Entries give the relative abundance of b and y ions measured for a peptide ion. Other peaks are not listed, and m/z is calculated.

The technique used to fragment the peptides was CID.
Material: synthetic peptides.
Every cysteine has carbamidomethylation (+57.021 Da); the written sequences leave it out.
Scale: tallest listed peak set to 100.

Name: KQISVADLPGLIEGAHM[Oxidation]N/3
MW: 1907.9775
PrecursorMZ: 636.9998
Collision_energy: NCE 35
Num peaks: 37
280.096 6 y2
337.632 3 y6++
370.245 3 b3
371.708 2 b7++
394.174 10 y7++
417.155 40 y3
428.250 8 b8++
450.716 3 y8++
457.277 2 b4
476.777 5 b9++
488.192 18 y4
505.287 11 b10++
527.753 75 y10++
545.214 90 y5
556.345 9 b5
561.830 34 b11++
584.295 8 y11++
618.372 69 b12++
627.382 6 b6
674.256 100 y6
677.327 5 y13++
682.893 94 b13++
711.404 23 b14++
742.409 17 b7
746.922 48 b15++
770.377 5 y15++
787.340 47 y7
815.452 36 b16++
855.493 63 b8
888.969 23 b17++
890.949 7 y17++
900.424 4 y8
957.446 9 y9
1009.568 8 b10
1054.499 14 y10
1122.652 14 b11
1235.736 2 b12

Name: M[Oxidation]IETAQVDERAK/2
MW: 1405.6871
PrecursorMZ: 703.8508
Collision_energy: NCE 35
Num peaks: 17
261.127 17 b2
374.251 17 y3
390.169 25 b3
491.217 8 b4
503.294 100 y4
509.270 17 y9++
573.791 42 y10++
618.321 58 y5
630.798 8 b11++
717.389 33 y6
789.381 17 b7
845.448 58 y7
904.408 25 b8
916.485 50 y8
1017.532 67 y9
1146.575 50 y10
1260.589 8 b11

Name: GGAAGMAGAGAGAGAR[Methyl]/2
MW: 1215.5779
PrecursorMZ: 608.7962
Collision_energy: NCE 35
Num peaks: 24
186.087 1 b3
189.135 4 y1
257.124 3 b4
260.172 4 y2
314.146 4 b5
317.193 13 y3
388.230 12 y4
445.252 60 y5
452.227 2 y11++
480.738 6 y12++
516.289 64 y6
551.775 5 y14++
573.310 74 y7
580.285 8 y15++
644.282 41 b9
701.304 100 b10
772.341 80 b11
829.362 8 b12
900.399 12 b13
903.447 11 y11
957.421 5 b14
960.468 16 y12
1028.458 8 b15
1031.505 2 y13

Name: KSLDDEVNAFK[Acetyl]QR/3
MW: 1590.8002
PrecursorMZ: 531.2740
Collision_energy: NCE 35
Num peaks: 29
175.119 7 y1
237.145 4 y3++
303.178 43 y2
310.679 36 y4++
329.218 1 b3
346.198 15 y5++
394.195 17 b7++
403.219 55 y6++
444.245 7 b4
451.217 41 b8++
452.754 6 y7++
473.283 100 y3
486.735 77 b9++
517.275 3 y8++
559.272 3 b5
560.269 27 b10++
620.352 92 y4
632.302 1 y10++
645.322 36 b11++
688.315 31 b6
688.844 4 y11++
691.389 33 y5
709.352 21 b12++
732.360 3 y12++
787.383 45 b7
805.432 23 y6
901.426 17 b8
972.463 21 b9
1119.532 3 b10